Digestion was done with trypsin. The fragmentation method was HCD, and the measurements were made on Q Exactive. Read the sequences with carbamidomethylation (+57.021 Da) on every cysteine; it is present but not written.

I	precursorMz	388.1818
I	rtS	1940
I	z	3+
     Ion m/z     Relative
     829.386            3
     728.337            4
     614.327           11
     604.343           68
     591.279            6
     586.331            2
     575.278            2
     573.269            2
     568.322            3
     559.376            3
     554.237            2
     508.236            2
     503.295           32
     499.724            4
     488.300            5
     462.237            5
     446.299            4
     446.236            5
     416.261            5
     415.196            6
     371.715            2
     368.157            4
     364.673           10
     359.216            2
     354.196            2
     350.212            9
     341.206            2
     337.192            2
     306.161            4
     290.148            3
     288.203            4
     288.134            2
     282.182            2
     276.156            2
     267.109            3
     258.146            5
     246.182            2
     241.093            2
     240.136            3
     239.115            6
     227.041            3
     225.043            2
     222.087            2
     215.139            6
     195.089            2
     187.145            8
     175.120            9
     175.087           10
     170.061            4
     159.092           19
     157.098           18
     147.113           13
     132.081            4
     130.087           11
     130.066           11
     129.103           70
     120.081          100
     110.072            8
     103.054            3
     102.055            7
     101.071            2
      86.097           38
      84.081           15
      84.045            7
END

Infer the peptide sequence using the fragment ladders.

Neutral mass 1161.524 Da (precursor m/z 388.1818, 3+).

In the y series, reading runs from the C-terminus and begins at water plus a proton (19.018):
y1 147.113: +128.095 = K
y2 276.156: +129.043 = E
y3 462.237: +186.081 = W
y4 591.279: +129.042 = E
y5 728.337: +137.058 = H
y6 829.386: +101.049 = T
MH+ minus the last y ion: 333.14 = perhaps F + W (order unknown)

Sequence with mass gaps: {333.14}THEWEK.

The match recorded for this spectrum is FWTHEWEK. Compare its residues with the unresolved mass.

- FW: calculated 333.148, observed 333.14
Whole peptide: calculated 1161.524 Da, measured 1161.524.

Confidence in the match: 0.99
Annotation:
120.081,Imm-F
129.103,y_1-H2O+
159.092,Imm-W
84.081,Imm-K-NH3
147.113,y_1+
130.087,y_1-NH3+
364.673,y_5++
110.072,Imm-H
84.045,Imm-E-H2O
102.055,Imm-E
415.196,y_6++
591.279,y_4+
258.146,y_2-H2O+
462.237,y_3+
499.724,y_7-NH3++
728.337,y_5+
306.161,a_2+
368.157,int(THE)
829.386,y_6+
276.156,y_2+
573.269,y_4-H2O+
508.236,y_7++
554.237,int(WTHE)